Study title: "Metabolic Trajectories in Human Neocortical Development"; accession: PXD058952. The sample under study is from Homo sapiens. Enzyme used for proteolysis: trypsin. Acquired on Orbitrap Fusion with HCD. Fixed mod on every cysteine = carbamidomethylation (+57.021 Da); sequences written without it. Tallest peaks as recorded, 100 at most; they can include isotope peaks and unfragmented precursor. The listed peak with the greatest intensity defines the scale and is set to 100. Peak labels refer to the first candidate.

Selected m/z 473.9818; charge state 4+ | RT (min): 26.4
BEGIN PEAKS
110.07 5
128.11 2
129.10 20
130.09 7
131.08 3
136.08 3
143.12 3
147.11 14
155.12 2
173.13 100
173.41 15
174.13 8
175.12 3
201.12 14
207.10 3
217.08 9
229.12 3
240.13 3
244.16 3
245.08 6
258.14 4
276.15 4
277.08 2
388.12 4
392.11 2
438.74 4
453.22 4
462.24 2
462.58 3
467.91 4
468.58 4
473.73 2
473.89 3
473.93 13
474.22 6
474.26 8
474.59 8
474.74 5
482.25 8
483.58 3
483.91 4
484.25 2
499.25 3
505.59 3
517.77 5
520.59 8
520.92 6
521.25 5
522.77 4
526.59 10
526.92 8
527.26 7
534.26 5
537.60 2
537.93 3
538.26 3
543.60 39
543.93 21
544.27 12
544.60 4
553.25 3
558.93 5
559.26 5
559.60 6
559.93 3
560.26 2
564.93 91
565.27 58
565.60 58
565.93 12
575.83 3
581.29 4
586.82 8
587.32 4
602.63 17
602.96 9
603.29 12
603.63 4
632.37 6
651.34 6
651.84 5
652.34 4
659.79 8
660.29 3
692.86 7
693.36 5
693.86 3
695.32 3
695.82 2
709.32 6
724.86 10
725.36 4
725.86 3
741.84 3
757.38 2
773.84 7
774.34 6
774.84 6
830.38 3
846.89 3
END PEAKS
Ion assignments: 147.11 = y1, 276.15 = y2, 522.77 = y8++, 586.82 = y9++, 651.34 = y10++, 724.86 = y11++, 483.58 = y11+++, 526.59 = y12+++, 846.89 = y13++, 564.93 = y13+++, 602.63 = y14+++, 201.12 = b2, 129.10 = y1-H2O, 130.09 = y1-NH3, 258.14 = y2-H2O, 692.86 = y11-CH4SO++, 173.13 = a2, 217.08 = internal DE-CO, 229.12 = internal LD, 245.08 = internal DE, 277.08 = internal EM[+15.9949], 392.11 = internal DEM[+15.9949], 174.13 = a2 isotope, 483.91 = y11+++ isotope, 484.25 = y11+++ 2nd isotope, 526.92 = y12+++ isotope, 527.26 = y12+++ 2nd isotope, 565.27 = y13+++ isotope, 565.60 = y13+++ 2nd isotope, 565.93 = y13+++ 3rd isotope, 587.32 = y9++ isotope, 602.96 = y14+++ isotope, 603.29 = y14+++ 2nd isotope, 603.63 = y14+++ 3rd isotope, 651.84 = y10++ isotope, 652.34 = y10++ 2nd isotope, 693.36 = y11-CH4SO++ isotope, 693.86 = y11-CH4SO++ 2nd isotope, 725.36 = y11++ isotope, 725.86 = y11++ 2nd isotope
Peptide call: SLDEM[+15.9949]EKQQREQVEK (confidence 0.99)
PTMs: oxidation on M5
Formula: C76H129N23O31S
Error: +1.9 ppm
Protein match: Splicing factor, proline- and glutamine-rich (SFPQ, P23246)
Residues: 496-510
Protein's organism: Homo sapiens
Order not shown by the fragments: Q8-V13